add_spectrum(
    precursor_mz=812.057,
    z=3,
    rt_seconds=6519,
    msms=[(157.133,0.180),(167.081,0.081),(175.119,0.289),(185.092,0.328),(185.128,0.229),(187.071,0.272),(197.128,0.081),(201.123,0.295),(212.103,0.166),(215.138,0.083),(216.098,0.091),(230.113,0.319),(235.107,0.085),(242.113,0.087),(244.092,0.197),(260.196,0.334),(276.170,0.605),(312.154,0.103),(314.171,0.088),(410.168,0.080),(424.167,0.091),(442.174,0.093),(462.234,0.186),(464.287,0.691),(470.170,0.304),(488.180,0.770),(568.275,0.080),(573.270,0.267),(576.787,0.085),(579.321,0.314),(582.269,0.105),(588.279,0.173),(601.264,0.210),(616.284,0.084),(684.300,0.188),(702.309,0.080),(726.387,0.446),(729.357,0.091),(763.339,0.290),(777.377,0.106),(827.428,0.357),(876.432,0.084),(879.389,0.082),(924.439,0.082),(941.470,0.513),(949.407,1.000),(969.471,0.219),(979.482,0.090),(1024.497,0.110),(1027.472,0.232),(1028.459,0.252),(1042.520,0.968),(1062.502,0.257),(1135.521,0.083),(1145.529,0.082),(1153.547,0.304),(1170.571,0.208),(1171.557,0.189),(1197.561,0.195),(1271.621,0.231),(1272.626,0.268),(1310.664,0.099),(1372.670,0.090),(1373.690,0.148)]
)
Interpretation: ADFKPGSMDITTQTNTFDGFIK (confident)
Calculated monoisotopic mass: 2433.1522 Da
Matched intensity: 63%
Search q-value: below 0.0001
Protein match: Cytochrome c oxidase, subunit IV domain protein (SPO0303, Q5LX95)
Species: Ruegeria pomeroyi
Observed mass: 2433.149 Da
Fragment ions: 187.071 b2, 197.128 int(IT-H2O), 212.103 int(TQ-H2O), 215.138 int(IT), 216.098 int(TN), 230.113 int(TQ), 242.113 int(PGS), 260.196 y2, 276.170 int(FK), 462.234 b4, 464.287 y4, 488.180 int(PGSMD), 573.270 b11-H2O²⁺, 576.787 y10-H2O²⁺, 582.269 b11²⁺, 601.264 int(PGSMDI), 726.387 y6, 827.428 y7, 924.439 y8-NH3, 941.470 y8, 949.407 b9, 1024.497 y9-H2O, 1042.520 y9, 1062.502 b10, 1135.521 b21-H2O²⁺, 1145.529 b11-H2O, 1153.547 y10-NH3, 1170.571 y10, 1271.621 y11, 1272.626 y11+i, 1372.670 y12

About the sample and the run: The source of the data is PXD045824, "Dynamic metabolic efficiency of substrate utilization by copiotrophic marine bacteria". The study covers Alteromonas macleodii and Ruegeria pomeroyi DSS-3. Experimental condition: strain: DSS-3; material: cells; medium: acetate. Proteins were subjected to digestion with trypsin. Acquisition instrument: Orbitrap Fusion.